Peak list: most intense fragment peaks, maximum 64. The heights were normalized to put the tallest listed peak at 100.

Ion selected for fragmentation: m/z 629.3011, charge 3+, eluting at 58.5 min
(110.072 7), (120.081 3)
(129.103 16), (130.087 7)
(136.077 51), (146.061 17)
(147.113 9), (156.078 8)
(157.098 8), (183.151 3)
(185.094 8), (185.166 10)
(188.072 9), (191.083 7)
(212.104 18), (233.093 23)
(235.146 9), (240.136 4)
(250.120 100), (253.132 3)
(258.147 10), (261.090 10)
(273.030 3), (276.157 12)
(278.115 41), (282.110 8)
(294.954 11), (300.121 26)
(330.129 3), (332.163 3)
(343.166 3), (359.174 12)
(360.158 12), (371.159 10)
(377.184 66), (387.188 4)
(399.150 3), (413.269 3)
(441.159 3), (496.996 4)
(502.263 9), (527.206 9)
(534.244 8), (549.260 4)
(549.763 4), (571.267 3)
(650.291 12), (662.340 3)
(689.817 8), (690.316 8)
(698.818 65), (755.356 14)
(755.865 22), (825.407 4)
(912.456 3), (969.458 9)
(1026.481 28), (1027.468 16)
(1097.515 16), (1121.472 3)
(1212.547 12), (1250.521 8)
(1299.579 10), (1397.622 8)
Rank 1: NYVLPSDAGGSYKEEEK [99%]
PTMs: none
Formula: C82H124N20O31
Backbone bonds with an ion: 13 of 16
Protein match: Zinc finger and BTB domain-containing protein 39 (ZBTB39, O15060)
Protein positions: 171-187
Protein's organism: Homo sapiens
Residues the ladder does not order: N1-Y2, G10-S11
Fragment matches: 129.103 [y1-H2O], 130.087 [y1-NH3], 136.077 [immonium Y], 147.113 [y1], 157.098 [internal PS-CO], 185.094 [internal PS], 250.120 [a2], 258.147 [y2-H2O], 261.090 [b2-NH3], 276.157 [y2], 278.115 [b2], 282.110 [internal PSD-H2O], 300.121 [internal PSD], 359.174 [b3-H2O], 360.158 [b3-NH3], 371.159 [internal PSDA], 377.184 [b3], 387.188 [y3-H2O], 534.244 [y4], 549.260 [y10^2], 549.763 [y10^2+i], 650.291 [y12^2], 662.340 [y5], 689.817 [y13-H2O^2], 690.316 [y13-H2O^2+i], 698.818 [y13^2], 755.356 [y14^2], 825.407 [y6], 969.458 [y8], 1026.481 [y9], 1097.515 [y10], 1212.547 [y11], 1299.579 [y12]

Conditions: The analysed material came from Homo sapiens. Proteins were proteolysed with trypsin. For these spectra the fragmentation method was HCD.